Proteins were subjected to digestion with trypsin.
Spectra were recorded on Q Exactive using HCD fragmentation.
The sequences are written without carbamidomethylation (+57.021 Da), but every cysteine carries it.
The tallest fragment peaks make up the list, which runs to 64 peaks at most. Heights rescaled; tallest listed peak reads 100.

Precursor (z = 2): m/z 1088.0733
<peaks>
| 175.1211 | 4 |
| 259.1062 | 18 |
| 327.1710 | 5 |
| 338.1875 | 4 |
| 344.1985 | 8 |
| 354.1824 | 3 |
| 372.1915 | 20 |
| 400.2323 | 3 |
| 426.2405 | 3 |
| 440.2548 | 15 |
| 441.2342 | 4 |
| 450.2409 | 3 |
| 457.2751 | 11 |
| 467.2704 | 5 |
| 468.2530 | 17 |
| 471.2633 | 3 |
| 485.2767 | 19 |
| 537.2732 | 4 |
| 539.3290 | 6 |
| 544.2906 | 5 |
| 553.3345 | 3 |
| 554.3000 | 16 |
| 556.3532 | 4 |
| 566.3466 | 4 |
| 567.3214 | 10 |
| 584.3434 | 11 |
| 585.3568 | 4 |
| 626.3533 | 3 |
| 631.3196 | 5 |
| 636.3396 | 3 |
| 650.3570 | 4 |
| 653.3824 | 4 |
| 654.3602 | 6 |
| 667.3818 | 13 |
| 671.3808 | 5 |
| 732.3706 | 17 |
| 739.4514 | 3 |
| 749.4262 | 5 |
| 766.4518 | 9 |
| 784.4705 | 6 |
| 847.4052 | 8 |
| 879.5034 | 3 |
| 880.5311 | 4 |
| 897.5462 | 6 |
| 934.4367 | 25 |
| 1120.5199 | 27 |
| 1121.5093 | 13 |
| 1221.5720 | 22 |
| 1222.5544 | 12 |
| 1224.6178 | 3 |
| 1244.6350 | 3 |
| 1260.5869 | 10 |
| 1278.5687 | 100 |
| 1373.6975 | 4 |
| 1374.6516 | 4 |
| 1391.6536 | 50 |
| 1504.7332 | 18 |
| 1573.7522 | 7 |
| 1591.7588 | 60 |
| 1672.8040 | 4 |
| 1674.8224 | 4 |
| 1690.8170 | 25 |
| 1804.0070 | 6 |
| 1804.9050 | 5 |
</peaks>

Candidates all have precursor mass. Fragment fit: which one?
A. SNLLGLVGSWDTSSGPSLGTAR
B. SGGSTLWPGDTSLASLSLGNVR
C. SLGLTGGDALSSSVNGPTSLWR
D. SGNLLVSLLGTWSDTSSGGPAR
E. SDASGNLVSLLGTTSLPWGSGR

The answer is D, SGNLLVSLLGTWSDTSSGGPAR. Matched b and y ions: 3 for A, 1 for B, 2 for C, 21 for D and 1 for E.

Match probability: 99%
Fragment assignments: 175.12 (y1+), 259.11 (b3+), 344.20 (a4+), 354.18 (b4-H2O+), 372.19 (b4+), 400.23 (y4+), 467.27 (b5-H2O+), 468.25 (b5-NH3+), 485.28 (b5+), 544.29 (y6+), 556.35 (a6+), 567.32 (b6-NH3+), 584.34 (b6+), 631.32 (y7+), 654.36 (b7-NH3+), 671.38 (b7+), 732.37 (y8+), 766.45 (b8-H2O+), 784.47 (b8+), 847.41 (y9+), 880.53 (b9-NH3+), 897.55 (b9+), 934.44 (y10+), 1120.52 (y11+), 1221.57 (y12+), 1260.59 (y13-H2O+), 1278.57 (y13+), 1374.65 (y14-NH3+), 1391.65 (y14+), 1504.73 (y15+), 1573.75 (y16-H2O+), 1591.76 (y16+), 1672.80 (y17-H2O+), 1690.82 (y17+)